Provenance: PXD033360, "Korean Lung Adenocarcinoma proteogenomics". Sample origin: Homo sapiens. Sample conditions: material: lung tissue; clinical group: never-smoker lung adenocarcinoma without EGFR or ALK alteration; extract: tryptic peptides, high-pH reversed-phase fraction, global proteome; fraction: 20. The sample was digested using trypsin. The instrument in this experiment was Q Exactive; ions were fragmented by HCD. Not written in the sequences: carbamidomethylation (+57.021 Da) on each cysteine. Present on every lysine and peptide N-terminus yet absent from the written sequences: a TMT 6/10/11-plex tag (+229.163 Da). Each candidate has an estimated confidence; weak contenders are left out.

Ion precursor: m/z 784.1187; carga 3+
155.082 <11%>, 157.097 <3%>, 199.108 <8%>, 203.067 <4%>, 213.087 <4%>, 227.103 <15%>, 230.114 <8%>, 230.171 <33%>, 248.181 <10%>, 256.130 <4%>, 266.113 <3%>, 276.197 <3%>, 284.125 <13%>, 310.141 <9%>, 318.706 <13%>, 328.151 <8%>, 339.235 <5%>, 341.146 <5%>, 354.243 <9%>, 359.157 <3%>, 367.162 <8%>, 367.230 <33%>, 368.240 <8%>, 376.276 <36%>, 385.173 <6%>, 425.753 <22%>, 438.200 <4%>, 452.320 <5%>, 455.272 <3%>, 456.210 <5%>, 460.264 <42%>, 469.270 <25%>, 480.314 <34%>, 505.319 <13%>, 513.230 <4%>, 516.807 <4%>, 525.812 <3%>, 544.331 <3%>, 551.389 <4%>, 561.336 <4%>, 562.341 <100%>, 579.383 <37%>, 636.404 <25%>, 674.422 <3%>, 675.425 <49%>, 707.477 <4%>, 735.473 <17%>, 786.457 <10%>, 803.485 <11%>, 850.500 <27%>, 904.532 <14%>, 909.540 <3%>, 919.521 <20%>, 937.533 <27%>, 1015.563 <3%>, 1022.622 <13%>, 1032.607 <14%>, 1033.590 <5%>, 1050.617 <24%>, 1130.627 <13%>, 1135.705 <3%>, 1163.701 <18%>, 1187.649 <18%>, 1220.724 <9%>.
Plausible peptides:
* HLVGVDSLIGPETQIGEK 0.99
Modified residues: only the fixed ones; Precursor error: +1.4 ppm; Share of listed intensity explained: 93%; Bonds covered: 16 of 17; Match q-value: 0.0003; Source protein: Translation initiation factor eIF2B subunit gamma (EIF2B3, Q9NR50); Organism: Homo sapiens; Measured neutral mass: 2349.334 Da; Residues whose order the peaks leave open: P11-E12
Annotation: 562.341 y3 | 675.425 y4 | 460.264 b7-H2O++ | 579.383 b3 | 376.276 y1 | 480.314 b2 | 367.230 b1 | 230.171 cleaved tag | 850.500 b6 | 937.533 b7 | 636.404 b4 | 469.270 b7++ | 1050.617 b8 | 425.753 b6++ | 919.521 b7-H2O | 1187.649 y9 | 1163.701 b9 | 735.473 b5 | 227.103 int(PE) | 904.532 y6 | 1032.607 b8-H2O | 1130.627 y8 | 1022.622 a8 | 284.125 int(GPE) | 318.706 b4++ | 505.319 y2 | 803.485 y5 | 155.082 int(GP) | 786.457 y5-NH3 | 1220.724 b10 | 310.141 int(PET-H2O) | 199.108 int(PE-CO) | 368.240 b5++ | 230.114 int(TQ) | 328.151 int(PET) | 385.173 int(GPET) | 456.210 int(PETQ) | 341.146 int(ETQ-H2O) | 452.320 a2 | 339.235 a1 | 707.477 a5 | 516.807 b8-H2O++ | 203.067 int(DS) | 551.389 a3 | 1135.705 a9 | 544.331 y3-H2O | 909.540 a7 | 359.157 int(ETQ) | 157.097 int(VG) | 266.113 int(GPE-H2O) | 525.812 b8++ | 1015.563 y7-H2O